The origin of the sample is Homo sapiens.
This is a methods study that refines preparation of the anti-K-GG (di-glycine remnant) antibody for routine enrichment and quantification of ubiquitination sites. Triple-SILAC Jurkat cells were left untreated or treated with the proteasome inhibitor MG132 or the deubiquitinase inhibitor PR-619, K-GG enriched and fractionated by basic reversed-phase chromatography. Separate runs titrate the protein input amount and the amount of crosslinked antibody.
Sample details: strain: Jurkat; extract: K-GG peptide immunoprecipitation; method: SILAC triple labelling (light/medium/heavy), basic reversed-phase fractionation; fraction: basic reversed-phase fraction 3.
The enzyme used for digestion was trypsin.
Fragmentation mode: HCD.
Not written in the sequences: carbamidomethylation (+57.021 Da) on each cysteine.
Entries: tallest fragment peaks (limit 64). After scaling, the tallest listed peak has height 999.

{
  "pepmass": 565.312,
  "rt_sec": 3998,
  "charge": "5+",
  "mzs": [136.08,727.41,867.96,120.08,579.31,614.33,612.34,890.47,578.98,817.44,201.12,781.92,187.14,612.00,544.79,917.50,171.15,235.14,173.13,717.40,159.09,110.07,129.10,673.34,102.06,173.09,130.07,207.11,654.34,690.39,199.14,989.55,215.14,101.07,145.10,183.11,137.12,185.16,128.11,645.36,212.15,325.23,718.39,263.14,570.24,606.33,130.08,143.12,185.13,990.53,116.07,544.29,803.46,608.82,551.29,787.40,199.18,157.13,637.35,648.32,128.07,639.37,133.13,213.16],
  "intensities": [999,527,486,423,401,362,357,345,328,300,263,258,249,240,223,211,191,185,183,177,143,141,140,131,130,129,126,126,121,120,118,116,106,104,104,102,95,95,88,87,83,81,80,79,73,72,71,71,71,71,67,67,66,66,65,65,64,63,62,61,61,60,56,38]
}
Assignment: NTRLEIYVVTAEGLRPVKEVGMYGK [90%]
PTMs: none; Chemical formula: C126H208N34O37S; Bond coverage: 8 of 24; Neutral mass: 2821.524 Da; Residues whose order the peaks leave open: N1-E5, G13-K25
Marked peaks: y13++ = 717.40 | y14++ +E = 781.92 | y15++ +A = 817.44 | y16++ +T = 867.96 | y16+++ = 578.98 | y17++ +V = 917.50 | y17+++ = 612.00 | b5 = 614.33 | b6 +I = 727.41 | b7 +Y = 890.47 | b8 +V = 989.55 | y1-H2O = 129.10 | y1-NH3 = 130.08 | internal TA-CO = 145.10 | internal VV-CO = 171.15 | internal TA = 173.09 | internal VT-CO = 173.13 | internal VT-H2O = 183.11 | internal VV = 199.14 | internal VT = 201.12 | internal YV-CO = 235.14 | internal YV = 263.14 | imm E = 102.06 | imm Y = 136.08 | y16+++ iso1 = 579.31 | y17+++ iso1 = 612.34